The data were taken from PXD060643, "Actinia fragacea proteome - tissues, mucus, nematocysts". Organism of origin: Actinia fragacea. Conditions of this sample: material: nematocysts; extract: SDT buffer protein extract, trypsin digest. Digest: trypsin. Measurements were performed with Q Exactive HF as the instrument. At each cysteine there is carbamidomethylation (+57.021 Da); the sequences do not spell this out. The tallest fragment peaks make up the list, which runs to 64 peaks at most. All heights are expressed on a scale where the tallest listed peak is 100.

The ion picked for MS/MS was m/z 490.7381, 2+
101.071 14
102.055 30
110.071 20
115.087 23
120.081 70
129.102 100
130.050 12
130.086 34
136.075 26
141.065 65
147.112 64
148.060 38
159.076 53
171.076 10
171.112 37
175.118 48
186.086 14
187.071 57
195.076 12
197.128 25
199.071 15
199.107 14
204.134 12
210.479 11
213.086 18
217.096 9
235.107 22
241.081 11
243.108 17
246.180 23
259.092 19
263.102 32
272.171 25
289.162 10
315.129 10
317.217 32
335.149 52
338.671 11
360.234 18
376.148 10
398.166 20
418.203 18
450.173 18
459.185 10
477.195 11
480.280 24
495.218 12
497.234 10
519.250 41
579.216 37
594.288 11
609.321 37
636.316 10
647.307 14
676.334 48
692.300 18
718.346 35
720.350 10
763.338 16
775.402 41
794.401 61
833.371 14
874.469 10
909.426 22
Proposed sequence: ADGQEYAVK (0.99)
PTMs: none
Calculated mass: 979.4611 Da
Precursor mass error: +0.6 ppm
Share of listed intensity explained: 36%
Cleavages seen: 7 of 8
Explained peaks: y1 +K 147.11; y2 +V 246.18; y3 +A 317.22; y4 +Y 480.28; y5 +E 609.32; y7 +GQ 794.40; y8 +D 909.43; b2 +AD 187.07; y1-H2O 129.10; y1-NH3 130.09; y6-NH3 720.35; a2 159.08; internal GQE 315.13; imm Q 101.07; imm E 102.06; imm Y 136.08
Probably co-isolated: ESALEDCR, charge 2, m/z 490.21; its peaks: y1 175.12; y2 335.15; y3 450.17; y4 579.22; y5 692.30; y6 763.34